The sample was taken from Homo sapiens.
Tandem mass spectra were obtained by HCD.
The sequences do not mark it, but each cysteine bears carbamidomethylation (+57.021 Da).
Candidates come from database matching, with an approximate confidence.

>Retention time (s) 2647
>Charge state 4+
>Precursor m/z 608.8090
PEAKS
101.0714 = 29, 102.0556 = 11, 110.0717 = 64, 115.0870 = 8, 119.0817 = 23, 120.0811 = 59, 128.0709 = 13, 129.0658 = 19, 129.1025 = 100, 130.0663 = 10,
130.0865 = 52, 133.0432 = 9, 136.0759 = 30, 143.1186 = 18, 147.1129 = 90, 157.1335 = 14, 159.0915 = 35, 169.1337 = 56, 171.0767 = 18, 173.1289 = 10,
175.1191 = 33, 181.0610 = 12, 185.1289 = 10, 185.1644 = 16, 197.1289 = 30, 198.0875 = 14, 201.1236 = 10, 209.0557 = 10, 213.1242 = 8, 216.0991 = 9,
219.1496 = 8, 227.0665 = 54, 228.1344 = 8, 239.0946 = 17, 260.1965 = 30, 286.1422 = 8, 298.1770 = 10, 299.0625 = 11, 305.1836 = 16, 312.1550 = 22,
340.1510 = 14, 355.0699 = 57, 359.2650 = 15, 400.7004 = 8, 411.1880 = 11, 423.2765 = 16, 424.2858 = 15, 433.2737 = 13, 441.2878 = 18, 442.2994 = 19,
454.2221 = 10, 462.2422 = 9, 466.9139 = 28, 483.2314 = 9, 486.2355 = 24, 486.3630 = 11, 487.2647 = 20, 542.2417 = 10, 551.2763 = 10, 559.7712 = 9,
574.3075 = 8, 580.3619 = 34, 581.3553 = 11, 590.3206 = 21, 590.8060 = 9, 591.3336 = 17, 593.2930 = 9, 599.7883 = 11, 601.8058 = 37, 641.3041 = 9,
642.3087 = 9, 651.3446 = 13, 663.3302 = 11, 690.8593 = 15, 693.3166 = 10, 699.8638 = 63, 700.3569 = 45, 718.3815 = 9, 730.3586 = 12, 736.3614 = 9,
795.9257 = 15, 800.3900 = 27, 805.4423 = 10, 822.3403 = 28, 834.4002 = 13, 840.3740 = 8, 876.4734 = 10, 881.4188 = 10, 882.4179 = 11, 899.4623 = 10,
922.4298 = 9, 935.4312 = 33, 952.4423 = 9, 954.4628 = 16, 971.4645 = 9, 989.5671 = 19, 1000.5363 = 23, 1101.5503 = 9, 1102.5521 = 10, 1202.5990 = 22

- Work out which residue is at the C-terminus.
  The residue is lysine (K).

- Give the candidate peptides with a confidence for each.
  KGCFQ(+0.98)AEIVPVTTTVHDDKGTK (99%)

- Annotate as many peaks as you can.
  * 102.0556 = E immonium
* 110.0717 = H immonium
* 120.0811 = F immonium
* 129.1025 = y1-H2O
* 130.0865 = y1-NH3
* 133.0432 = C(cam) immonium
* 147.1129 = y1
* 298.1770 = internal-PVT
* 305.1836 = y3
* 400.7004 = y7 2+
* 433.2737 = y4
* 466.9139 = y13 3+
* 551.2763 = y10 2+
* 593.2930 = y11-NH3 2+
* 601.8058 = y11 2+
* 651.3446 = y12 2+
* 663.3302 = y6
* 690.8593 = y13-H2O 2+
* 699.8638 = y13 2+
* 800.3900 = y7
* 822.3403 = b7
* 882.4179 = y8-NH3
* 899.4623 = y8
* 935.4312 = b8
* 1101.5503 = y10
* 1102.5521 = y10 13C
* 1202.5990 = y11

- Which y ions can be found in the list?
  y1, y3, y4, y6, y7, y8, y10, y11, y12 and y13.

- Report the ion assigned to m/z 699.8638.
  For m/z 699.8638, the assignment is y13 2+: the last 13 residues (PVTTTVHDDKGTK), charge 2+.